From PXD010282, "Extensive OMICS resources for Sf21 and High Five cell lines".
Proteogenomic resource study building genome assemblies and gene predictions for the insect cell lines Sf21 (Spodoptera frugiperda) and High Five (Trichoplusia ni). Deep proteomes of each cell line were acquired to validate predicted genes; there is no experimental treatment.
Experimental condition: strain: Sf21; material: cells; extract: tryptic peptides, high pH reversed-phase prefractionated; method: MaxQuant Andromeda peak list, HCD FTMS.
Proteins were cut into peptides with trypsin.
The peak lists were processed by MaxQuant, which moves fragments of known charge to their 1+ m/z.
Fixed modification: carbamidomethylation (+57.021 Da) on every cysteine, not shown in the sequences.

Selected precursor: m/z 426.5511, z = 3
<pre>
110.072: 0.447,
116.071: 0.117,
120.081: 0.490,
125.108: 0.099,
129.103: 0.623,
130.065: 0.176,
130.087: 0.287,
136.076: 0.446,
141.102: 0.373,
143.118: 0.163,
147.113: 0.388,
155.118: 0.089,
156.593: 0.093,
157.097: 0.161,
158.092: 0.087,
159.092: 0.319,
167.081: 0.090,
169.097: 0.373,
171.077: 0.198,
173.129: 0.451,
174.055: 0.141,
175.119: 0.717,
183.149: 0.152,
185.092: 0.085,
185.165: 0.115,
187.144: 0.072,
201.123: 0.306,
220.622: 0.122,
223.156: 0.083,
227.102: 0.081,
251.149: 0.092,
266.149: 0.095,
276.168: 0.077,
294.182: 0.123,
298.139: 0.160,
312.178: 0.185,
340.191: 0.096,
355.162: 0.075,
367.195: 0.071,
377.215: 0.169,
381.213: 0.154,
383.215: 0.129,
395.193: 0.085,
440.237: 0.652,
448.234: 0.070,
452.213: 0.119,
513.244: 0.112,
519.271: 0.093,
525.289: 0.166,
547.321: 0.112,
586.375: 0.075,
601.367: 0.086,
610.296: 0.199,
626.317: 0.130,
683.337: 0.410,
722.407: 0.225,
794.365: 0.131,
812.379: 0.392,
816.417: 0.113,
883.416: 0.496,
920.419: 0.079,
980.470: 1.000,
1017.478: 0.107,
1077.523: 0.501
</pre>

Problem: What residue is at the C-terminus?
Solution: Arginine, R.

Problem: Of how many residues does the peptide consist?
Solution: Number of residues: 12.

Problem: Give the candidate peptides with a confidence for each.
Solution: LSPPAEGWGAHR, probability 0.99

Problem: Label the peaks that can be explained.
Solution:
m/z 175.12: y1
m/z 312.18: y2
m/z 156.59: y2^2
m/z 383.22: y3
m/z 440.24: y4
m/z 220.62: y4^2
m/z 626.32: y5
m/z 683.34: y6
m/z 812.38: y7
m/z 883.42: y8
m/z 980.47: y9
m/z 1077.52: y10
m/z 201.12: b2
m/z 158.09: y1-NH3
m/z 794.37: y7-H2O
m/z 377.22: b4-H2O
m/z 173.13: a2
m/z 141.10: internal-PA-CO
m/z 157.10: internal-SP-CO
m/z 167.08: internal-SP-H2O
m/z 169.10: internal-PA
m/z 185.09: internal-SP
m/z 266.15: internal-PPA
m/z 298.14: internal-PAE
m/z 355.16: internal-PAEG
m/z 395.19: internal-PPAE
m/z 452.21: internal-PPAEG
m/z 110.07: imm(H)
m/z 159.09: imm(W)

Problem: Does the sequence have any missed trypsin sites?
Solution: Zero.